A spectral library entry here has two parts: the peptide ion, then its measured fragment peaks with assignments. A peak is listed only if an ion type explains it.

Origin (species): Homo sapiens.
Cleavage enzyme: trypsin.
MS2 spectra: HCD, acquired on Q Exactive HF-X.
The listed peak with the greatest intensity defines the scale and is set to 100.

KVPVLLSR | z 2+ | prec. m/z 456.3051
1. {86.097, 100} [L/I immonium]
2. {684.438, 43} [y6]
3. {72.081, 41} [V immonium]
4. {342.722, 27} [y6 2+]
5. {84.081, 26} [K-NH3 immonium]
6. {70.066, 24} [P immonium]
7. {197.127, 15} [int(VP)]
8. {175.118, 14} [y1]
9. {169.133, 14} [int(VP-CO)]
10. {488.316, 9} [y4]
11. {228.170, 9} [b2]
12. {101.107, 5} [a1]
13. {587.383, 4} [y5]
Reliability: 99%

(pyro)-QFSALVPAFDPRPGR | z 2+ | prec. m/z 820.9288
1. {582.348, 100} [y5]
2. {417.177, 52} [b4]
3. {530.261, 45} [b5]
4. {120.081, 34} [F immonium]
5. {431.193, 34} [int(PAFD)]
6. {1012.530, 22} [y9]
7. {175.119, 16} [y1]
8. {399.166, 15} [b4-H2O]
9. {506.772, 12} [y9 2+]
10. {629.334, 10} [b6]
11. {565.321, 8} [y5-NH3]
12. {995.503, 8} [y9-NH3]
13. {502.269, 8} [a5]
14. {329.191, 8} [y3]
15. {197.129, 7} [int(VP)]
16. {169.097, 7} [int(PA)]
17. {346.140, 7} [b3]
Reliability: 99%

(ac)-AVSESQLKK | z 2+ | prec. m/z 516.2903
1. {72.081, 100} [V immonium]
2. {86.097, 77} [L/I immonium]
3. {819.455, 39} [y7]
4. {129.102, 35} [y1-H2O]
5. {147.113, 25} [y1]
6. {213.123, 23} [b2]
7. {84.081, 17} [K-NH3 immonium]
8. {410.232, 13} [y7 2+]
9. {459.766, 13} [y8 2+]
10. {275.207, 12} [y2]
11. {603.384, 12} [y5]
12. {130.086, 11} [y1-NH3]
13. {102.055, 10} [E immonium]
14. {732.427, 10} [y6]
15. {217.082, 8} [int(SE)]
16. {84.045, 7} [E-H2O immonium]
17. {114.055, 7} [b1]
18. {388.289, 6} [y3]
19. {282.143, 5} [b3-H2O]
20. {101.072, 5} [Q immonium]
21. {300.154, 5} [b3]
22. {187.107, 4} [int(VS)]
23. {86.061, 4} [a1]
Reliability: 99%